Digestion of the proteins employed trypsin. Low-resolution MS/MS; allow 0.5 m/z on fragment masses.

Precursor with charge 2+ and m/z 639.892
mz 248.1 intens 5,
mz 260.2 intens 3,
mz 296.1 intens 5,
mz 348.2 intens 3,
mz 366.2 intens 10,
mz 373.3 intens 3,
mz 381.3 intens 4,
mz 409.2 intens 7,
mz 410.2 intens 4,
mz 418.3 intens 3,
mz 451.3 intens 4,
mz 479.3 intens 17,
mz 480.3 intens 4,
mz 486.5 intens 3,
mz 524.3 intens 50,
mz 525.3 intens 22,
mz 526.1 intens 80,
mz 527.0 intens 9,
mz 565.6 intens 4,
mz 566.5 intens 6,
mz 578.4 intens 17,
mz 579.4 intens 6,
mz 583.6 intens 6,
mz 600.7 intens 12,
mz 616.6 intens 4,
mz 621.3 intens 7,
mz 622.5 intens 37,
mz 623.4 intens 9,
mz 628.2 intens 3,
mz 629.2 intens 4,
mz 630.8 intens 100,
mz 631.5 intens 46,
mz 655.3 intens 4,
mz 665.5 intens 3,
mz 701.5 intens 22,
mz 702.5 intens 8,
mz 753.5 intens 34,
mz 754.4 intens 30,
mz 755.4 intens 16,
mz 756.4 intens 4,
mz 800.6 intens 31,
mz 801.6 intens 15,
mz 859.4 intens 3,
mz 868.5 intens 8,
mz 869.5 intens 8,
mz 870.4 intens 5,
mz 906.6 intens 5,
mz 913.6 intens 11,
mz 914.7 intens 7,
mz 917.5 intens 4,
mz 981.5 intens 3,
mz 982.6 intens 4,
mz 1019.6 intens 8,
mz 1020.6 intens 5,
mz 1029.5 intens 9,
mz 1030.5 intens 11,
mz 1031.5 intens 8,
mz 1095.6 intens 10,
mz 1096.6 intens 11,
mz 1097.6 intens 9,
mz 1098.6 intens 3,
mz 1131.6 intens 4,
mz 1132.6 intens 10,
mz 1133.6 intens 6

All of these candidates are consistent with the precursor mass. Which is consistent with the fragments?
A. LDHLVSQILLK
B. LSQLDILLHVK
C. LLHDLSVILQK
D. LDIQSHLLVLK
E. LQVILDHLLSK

Choice A (LDHLVSQILLK). Matched b and y ion counts: 16 for A, 3 for B, 7 for C, 6 for D and 4 for E.

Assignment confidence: almost certain
What each peak is:
260.2 y2
348.2 b3-H2O
366.2 b3
373.3 y3
451.3 a4
479.3 b4
480.3 b4 iso1
486.5 y4
526.1 y9++
578.4 b5
579.4 b5 iso1
583.6 y10++
630.8 prec-H2O++
665.5 b6
701.5 y6
702.5 y6 iso1
800.6 y7
801.6 y7 iso1
906.6 b8
913.6 y8
914.7 y8 iso1
1019.6 b9
1020.6 b9 iso1
1132.6 b10
1133.6 b10 iso1